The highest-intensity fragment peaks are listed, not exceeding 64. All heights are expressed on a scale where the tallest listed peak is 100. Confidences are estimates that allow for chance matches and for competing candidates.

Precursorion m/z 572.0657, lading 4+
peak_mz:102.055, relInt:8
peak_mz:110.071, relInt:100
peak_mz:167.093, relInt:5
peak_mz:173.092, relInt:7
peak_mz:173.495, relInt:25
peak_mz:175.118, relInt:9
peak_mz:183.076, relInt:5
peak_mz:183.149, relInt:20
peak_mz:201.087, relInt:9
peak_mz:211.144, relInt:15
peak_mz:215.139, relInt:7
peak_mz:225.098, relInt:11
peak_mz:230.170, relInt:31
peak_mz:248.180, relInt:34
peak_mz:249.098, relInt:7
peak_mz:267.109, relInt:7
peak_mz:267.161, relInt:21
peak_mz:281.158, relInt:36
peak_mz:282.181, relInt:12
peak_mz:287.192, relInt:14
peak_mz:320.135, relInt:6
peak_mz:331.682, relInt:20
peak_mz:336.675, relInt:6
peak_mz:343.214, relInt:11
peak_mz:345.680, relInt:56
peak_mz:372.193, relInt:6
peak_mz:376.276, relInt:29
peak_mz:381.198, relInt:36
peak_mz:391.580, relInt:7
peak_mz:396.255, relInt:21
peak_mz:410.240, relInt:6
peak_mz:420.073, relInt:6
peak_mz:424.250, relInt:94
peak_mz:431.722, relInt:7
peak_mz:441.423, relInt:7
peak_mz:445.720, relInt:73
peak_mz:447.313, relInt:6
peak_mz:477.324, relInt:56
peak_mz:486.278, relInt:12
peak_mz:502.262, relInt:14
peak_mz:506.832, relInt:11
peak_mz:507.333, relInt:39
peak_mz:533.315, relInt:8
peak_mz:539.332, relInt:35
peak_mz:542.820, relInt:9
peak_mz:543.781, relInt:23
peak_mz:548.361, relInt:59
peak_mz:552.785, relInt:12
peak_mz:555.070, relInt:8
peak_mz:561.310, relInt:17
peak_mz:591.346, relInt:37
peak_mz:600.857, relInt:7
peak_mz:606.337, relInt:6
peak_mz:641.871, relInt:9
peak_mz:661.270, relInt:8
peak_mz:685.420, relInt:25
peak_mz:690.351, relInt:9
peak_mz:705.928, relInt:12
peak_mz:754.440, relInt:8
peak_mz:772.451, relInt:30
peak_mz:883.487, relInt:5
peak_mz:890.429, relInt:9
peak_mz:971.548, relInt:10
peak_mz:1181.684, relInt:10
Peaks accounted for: 102.06 [E immonium]; 110.07 [H immonium]; 173.09 [int(AT)]; 183.08 [int(EA-H2O)]; 183.15 [int(PL-CO)]; 201.09 [int(EA)]; 211.14 [int(PL)]; 215.14 [int(LT)]; 225.10 [int(SH)]; 230.17 [tag ion]; 249.10 [int(HE-H2O)]; 267.11 [int(HE)]; 281.16 [b3++]; 282.18 [int(PLA)]; 287.19 [b1]; 336.68 [b4-H2O++]; 343.21 [y4++]; 345.68 [b4++]; 372.19 [b5-H2O++]; 376.28 [y1]; 381.20 [b5++]; 396.26 [a2]; 410.24 [int(PLAQ)]; 424.25 [b2]; 445.72 [b6++]; 477.32 [y2]; 486.28 [y7++]; 502.26 [b7++]; 533.32 [a3]; 542.82 [y8++]; 543.78 [b8-H2O++]; 548.36 [y3]; 552.79 [b8++]; 561.31 [b3]; 591.35 [y9++]; 641.87 [y10++]; 685.42 [y4]; 690.35 [b4]; 754.44 [y5-H2O]; 772.45 [y5]; 883.49 [y6-NH3]; 890.43 [b6]; 971.55 [y7]; 1181.68 [y9]
Potential peptides:
* [+229.1629]-GHHEAELTPLAQSHATK[+229.1629]: 99%
Mods: a TMT 6/10/11-plex tag on the N-terminus and a TMT 6/10/11-plex tag on K17
Chemical formula: C94[13C]8H163N27[15N]2O30
Mass error: +0.3 ppm
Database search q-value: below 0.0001
Neutral mass: 2284.234 Da
Residues the ladder does not order: A11-Q12

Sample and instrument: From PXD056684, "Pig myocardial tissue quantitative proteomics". Species of origin: Sus scrofa domesticus. Recorded for this sample: strain: Large White; material: myocardial tissue. The proteins had been digested by trypsin. Instrument = Orbitrap Fusion; fragmentation = HCD.